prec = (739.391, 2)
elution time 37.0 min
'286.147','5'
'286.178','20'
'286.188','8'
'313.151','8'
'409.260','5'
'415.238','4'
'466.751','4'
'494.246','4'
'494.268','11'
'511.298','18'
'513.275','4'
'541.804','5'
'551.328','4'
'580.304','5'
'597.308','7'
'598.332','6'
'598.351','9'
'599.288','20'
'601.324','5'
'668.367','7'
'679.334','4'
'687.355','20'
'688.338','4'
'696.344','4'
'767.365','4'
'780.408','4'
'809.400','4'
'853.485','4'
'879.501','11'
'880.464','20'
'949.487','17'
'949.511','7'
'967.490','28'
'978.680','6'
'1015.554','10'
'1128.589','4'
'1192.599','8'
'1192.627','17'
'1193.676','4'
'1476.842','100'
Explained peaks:
286.178: y3
511.298: y5
598.332: y6
879.501: y9
599.288: b6
696.344: b7
767.365: b8
880.464: b9
967.490: b10
1192.599: b12
494.268: y5-NH3
580.304: y6-H2O
949.511: y10-NH3
494.246: b5-H2O
949.487: b10-H2O
313.151: internal SPQ
Possible peptides: {"HSSSISPALSPQPLG": "90%"}
Modified residues: none
Formula: C64H104N18O22
Explained intensity: 43%
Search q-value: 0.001
Precursor neutral mass: 1476.767 Da
Specificity: one end was not made by the enzyme
Residues whose order the peaks leave open: H1-S6, P11-Q12, P13-G15

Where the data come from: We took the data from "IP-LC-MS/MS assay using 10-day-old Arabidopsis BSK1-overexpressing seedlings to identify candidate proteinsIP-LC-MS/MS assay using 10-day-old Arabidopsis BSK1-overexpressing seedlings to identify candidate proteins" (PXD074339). The biological source of the sample is Arabidopsis thaliana. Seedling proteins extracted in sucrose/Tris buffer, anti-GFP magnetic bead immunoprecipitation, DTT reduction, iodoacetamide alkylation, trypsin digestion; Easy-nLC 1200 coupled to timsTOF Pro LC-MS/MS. Sample details: material: seedlings; time: 10 days; extract: anti-GFP immunoprecipitation. Enzyme: trypsin. Run on timsTOF Pro, fragmented with CID.